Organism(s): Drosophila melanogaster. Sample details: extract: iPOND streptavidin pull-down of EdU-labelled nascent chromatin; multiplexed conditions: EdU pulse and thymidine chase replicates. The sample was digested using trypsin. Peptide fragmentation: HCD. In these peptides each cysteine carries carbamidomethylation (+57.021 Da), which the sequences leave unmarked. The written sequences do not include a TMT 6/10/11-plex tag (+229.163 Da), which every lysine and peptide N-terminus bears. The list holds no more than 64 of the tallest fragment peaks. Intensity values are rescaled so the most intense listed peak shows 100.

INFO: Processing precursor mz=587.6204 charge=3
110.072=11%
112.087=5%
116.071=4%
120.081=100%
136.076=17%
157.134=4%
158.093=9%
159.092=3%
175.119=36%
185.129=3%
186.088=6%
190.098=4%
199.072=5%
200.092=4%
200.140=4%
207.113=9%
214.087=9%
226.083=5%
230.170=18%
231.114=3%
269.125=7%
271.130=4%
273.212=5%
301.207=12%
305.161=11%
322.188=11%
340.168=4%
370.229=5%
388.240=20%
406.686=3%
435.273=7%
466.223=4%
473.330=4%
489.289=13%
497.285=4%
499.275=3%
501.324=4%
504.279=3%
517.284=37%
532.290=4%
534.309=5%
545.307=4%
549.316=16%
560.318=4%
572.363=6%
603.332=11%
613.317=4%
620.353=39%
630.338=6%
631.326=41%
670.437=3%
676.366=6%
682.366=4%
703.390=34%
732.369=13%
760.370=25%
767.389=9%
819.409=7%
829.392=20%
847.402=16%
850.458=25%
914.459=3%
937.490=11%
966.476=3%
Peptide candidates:
1) ASENESFM(ox)ANIFR - almost certain, 99%
PTMs: oxidation on M8 | Chemical formula: C73[13C]4H118N19[15N]O25S | Monoisotopic mass: 1759.8402 Da | Precursor mass error: -0.5 ppm | Backbone bonds with an ion: 12 of 12 | Measured neutral mass: 1759.839 Da
Annotated peaks: imm. R-NH3 112.087, imm. F 120.081, y1-NH3 158.093, y1 175.119, internal-AN 186.088, cleaved tag 230.170, a1 273.212, b1 301.207, y2-NH3 305.161, y2 322.188, b2-H2O 370.229, b2 388.240, y3 435.273, a3 489.289, b3-H2O 499.275, b3 517.284, y4-NH3 532.290, y4 549.316, y5-NH3 603.332, b4-H2O 613.317, y5 620.353, b4 631.326, y6-CH4SO 703.390, b5 760.370, y6 767.389, a6 819.409, b6-H2O 829.392, b6 847.402, y7-CH4SO 850.458, y7 914.459, y8-CH4SO 937.490